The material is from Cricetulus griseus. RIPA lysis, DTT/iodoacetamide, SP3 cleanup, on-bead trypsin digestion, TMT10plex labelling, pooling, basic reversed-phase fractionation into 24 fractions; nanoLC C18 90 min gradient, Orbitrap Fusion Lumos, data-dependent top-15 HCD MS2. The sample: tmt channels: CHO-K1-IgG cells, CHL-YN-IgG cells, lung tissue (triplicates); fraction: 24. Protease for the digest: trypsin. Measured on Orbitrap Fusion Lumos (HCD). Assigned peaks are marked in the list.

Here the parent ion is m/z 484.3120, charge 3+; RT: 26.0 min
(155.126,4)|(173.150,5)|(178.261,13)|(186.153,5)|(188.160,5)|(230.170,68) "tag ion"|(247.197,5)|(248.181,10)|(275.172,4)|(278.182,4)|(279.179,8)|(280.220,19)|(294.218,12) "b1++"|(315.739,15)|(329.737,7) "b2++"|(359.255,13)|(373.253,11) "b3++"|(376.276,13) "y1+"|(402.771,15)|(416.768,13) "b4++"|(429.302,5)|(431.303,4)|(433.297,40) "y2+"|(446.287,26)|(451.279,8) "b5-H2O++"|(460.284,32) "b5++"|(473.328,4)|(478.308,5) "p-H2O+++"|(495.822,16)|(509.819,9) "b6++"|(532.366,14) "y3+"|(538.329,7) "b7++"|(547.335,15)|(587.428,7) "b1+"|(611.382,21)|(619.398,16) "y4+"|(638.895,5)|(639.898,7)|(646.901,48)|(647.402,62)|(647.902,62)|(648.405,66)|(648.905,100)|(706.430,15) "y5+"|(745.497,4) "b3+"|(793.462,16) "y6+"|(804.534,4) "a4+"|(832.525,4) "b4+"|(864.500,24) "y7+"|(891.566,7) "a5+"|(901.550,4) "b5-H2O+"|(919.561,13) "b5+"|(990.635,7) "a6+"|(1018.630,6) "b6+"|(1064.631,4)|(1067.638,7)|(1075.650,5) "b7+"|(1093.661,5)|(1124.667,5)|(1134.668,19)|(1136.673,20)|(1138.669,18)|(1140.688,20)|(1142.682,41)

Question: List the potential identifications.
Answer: {"[TMT6plex]-K[TMT6plex]ASSSVGK[TMT6plex]": 0.99}